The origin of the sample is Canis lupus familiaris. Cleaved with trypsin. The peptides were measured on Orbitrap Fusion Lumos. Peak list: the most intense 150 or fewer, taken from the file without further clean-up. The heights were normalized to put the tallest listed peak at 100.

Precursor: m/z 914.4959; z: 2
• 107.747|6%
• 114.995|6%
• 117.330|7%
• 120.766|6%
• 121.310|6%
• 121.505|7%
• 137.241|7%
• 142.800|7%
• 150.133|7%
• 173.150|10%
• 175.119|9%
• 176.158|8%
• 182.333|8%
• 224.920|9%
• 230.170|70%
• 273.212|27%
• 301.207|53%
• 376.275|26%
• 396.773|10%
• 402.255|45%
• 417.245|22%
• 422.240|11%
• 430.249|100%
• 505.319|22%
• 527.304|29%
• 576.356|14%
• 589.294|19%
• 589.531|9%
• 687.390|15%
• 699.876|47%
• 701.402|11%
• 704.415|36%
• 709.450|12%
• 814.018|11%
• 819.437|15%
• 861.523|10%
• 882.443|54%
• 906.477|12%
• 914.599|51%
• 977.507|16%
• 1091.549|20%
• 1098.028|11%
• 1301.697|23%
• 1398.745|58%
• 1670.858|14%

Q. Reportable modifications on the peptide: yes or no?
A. Yes, as follows: a TMT 6/10/11-plex tag on the N-terminus and a TMT 6/10/11-plex tag on K13.

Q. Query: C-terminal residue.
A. K, that is, lysine.

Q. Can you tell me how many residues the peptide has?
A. 13 amino acid residues.

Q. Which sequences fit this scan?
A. {"[TMT6plex]-AEPPLNASDQAEK[TMT6plex]": "99%"}

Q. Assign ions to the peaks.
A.
m/z 230.170: cleaved tag
m/z 273.212: a1+
m/z 301.207: b1+
m/z 376.275: y1+
m/z 402.255: a2+
m/z 422.240: int(PPLN)
m/z 430.249: b2+
m/z 505.319: y2+
m/z 527.304: b3+
m/z 576.356: y3+
m/z 687.390: y4-NH3+
m/z 699.876: y11++
m/z 704.415: y4+
m/z 819.437: y5+
m/z 906.477: y6+
m/z 977.507: y7+
m/z 1091.549: y8+
m/z 1301.697: y10+
m/z 1398.745: y11+

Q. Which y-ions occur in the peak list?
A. y1, y2, y3, y4, y5, y6, y7, y8, y10 and y11.